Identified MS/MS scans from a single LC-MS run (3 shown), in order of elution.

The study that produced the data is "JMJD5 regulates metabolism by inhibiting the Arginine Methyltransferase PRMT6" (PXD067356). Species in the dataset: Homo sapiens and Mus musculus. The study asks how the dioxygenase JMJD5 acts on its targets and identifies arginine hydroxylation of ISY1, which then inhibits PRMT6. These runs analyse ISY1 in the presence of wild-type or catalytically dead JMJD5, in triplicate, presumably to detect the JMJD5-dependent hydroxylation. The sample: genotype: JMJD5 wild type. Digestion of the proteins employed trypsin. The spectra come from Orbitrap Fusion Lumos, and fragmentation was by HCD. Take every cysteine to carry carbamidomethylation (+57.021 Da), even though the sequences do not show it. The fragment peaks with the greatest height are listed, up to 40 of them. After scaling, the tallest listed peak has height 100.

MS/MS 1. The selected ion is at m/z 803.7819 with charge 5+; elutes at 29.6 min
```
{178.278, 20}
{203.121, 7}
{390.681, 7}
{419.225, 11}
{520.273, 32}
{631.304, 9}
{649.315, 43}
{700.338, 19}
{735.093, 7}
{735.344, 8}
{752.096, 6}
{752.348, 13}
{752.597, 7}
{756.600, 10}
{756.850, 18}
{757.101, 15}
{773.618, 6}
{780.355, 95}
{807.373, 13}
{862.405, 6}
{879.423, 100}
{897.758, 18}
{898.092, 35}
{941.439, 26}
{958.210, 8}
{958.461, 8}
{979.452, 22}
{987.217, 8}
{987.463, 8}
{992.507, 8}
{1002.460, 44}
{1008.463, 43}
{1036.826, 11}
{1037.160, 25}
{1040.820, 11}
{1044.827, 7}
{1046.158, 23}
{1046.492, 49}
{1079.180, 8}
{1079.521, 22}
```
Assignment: ADANRTAPSGSEYRHPGASDRPQPTAMNSIVMETGNTK (90%)
Precursor error: +0.6 ppm | Matched intensity: 70% | Bond coverage: 11 of 37
Labelled peaks:
```
{178.278, 20} "unassigned"
{203.121, 7} "unassigned"
{390.681, 7} "y7++"
{419.225, 11} "y4+"
{520.273, 32} "y5+"
{631.304, 9} "y6-H2O+"
{649.315, 43} "y6+"
{700.338, 19} "b7+"
{735.093, 7} "unassigned"
{735.344, 8} "unassigned"
{752.096, 6} "unassigned"
{752.348, 13} "unassigned"
{752.597, 7} "unassigned"
{756.600, 10} "unassigned"
{756.850, 18} "unassigned"
{757.101, 15} "unassigned"
{773.618, 6} "unassigned"
{780.355, 95} "y7+"
{807.373, 13} "b15++"
{862.405, 6} "y8-NH3+"
{879.423, 100} "y8+"
{897.758, 18} "b26+++"
{898.092, 35} "b26+++ isotope"
{941.439, 26} "b10+"
{958.210, 8} "unassigned"
{958.461, 8} "unassigned"
{979.452, 22} "b28+++"
{987.217, 8} "unassigned"
{987.463, 8} "unassigned"
{992.507, 8} "y9+"
{1002.460, 44} "unassigned"
{1008.463, 43} "b29+++"
{1036.826, 11} "unassigned"
{1037.160, 25} "unassigned"
{1040.820, 11} "unassigned"
{1044.827, 7} "unassigned"
{1046.158, 23} "b30+++"
{1046.492, 49} "b30+++ isotope"
{1079.180, 8} "b31+++"
{1079.521, 22} "b31+++ isotope"
```

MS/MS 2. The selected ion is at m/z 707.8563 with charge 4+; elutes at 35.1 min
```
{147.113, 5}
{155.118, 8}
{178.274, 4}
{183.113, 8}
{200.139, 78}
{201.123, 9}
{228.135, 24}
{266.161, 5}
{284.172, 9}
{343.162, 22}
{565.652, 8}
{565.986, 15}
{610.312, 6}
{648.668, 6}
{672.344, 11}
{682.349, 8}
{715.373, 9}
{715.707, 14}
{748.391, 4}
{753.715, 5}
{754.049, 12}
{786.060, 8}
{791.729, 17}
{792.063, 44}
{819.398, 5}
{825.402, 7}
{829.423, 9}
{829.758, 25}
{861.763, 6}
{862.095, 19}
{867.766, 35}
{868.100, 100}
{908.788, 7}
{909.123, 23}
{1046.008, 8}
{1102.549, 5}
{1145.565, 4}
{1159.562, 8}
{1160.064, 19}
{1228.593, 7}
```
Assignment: NIDINDVTPNCRVALRNDSYTLHK (90%)
Precursor error: -2.6 ppm | Matched intensity: 62% | Bond coverage: 9 of 23
Labelled peaks:
```
{147.113, 5} "y1+"
{155.118, 8} "unassigned"
{178.274, 4} "unassigned"
{183.113, 8} "unassigned"
{200.139, 78} "a2+"
{201.123, 9} "unassigned"
{228.135, 24} "b2+"
{266.161, 5} "y2-H2O+"
{284.172, 9} "y2+"
{343.162, 22} "b3+"
{565.652, 8} "unassigned"
{565.986, 15} "unassigned"
{610.312, 6} "unassigned"
{648.668, 6} "y16+++"
{672.344, 11} "unassigned"
{682.349, 8} "y17+++"
{715.373, 9} "y18+++"
{715.707, 14} "y18+++ isotope"
{748.391, 4} "unassigned"
{753.715, 5} "y19+++"
{754.049, 12} "unassigned"
{786.060, 8} "unassigned"
{791.729, 17} "y20+++"
{792.063, 44} "y20+++ isotope"
{819.398, 5} "unassigned"
{825.402, 7} "unassigned"
{829.423, 9} "y21+++"
{829.758, 25} "unassigned"
{861.763, 6} "unassigned"
{862.095, 19} "unassigned"
{867.766, 35} "y22+++"
{868.100, 100} "y22+++ isotope"
{908.788, 7} "unassigned"
{909.123, 23} "unassigned"
{1046.008, 8} "unassigned"
{1102.549, 5} "unassigned"
{1145.565, 4} "unassigned"
{1159.562, 8} "unassigned"
{1160.064, 19} "unassigned"
{1228.593, 7} "unassigned"
```

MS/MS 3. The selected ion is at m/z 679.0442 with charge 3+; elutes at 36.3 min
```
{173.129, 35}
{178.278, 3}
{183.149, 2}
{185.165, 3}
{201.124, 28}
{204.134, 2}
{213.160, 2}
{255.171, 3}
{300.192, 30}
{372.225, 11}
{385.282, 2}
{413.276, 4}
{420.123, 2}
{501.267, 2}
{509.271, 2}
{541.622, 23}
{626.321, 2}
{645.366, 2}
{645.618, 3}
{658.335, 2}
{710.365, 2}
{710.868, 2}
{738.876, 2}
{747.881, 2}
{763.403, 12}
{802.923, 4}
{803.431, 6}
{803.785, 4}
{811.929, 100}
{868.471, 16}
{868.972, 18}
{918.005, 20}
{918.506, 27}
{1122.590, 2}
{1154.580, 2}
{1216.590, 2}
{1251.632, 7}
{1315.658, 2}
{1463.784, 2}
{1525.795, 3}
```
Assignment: TVVLPPIVASRGQSEEPAGK (90%)
Precursor error: -0.1 ppm | Matched intensity: 84% | Bond coverage: 10 of 19
Labelled peaks:
```
{173.129, 35} "a2+"
{178.278, 3} "unassigned"
{183.149, 2} "unassigned"
{185.165, 3} "internal-VL-CO"
{201.124, 28} "b2+"
{204.134, 2} "y2+"
{213.160, 2} "internal-VL"
{255.171, 3} "unassigned"
{300.192, 30} "b3+"
{372.225, 11} "y4+"
{385.282, 2} "a4+"
{413.276, 4} "b4+"
{420.123, 2} "unassigned"
{501.267, 2} "y5+"
{509.271, 2} "unassigned"
{541.622, 23} "unassigned"
{626.321, 2} "unassigned"
{645.366, 2} "y19+++"
{645.618, 3} "unassigned"
{658.335, 2} "y13++"
{710.365, 2} "unassigned"
{710.868, 2} "unassigned"
{738.876, 2} "unassigned"
{747.881, 2} "unassigned"
{763.403, 12} "y15++"
{802.923, 4} "y16-H2O++"
{803.431, 6} "y16-H2O++ isotope"
{803.785, 4} "unassigned"
{811.929, 100} "y16++"
{868.471, 16} "y17++"
{868.972, 18} "y17++ isotope"
{918.005, 20} "y18++"
{918.506, 27} "y18++ isotope"
{1122.590, 2} "unassigned"
{1154.580, 2} "unassigned"
{1216.590, 2} "y12+"
{1251.632, 7} "unassigned"
{1315.658, 2} "y13+"
{1463.784, 2} "unassigned"
{1525.795, 3} "y15+"
```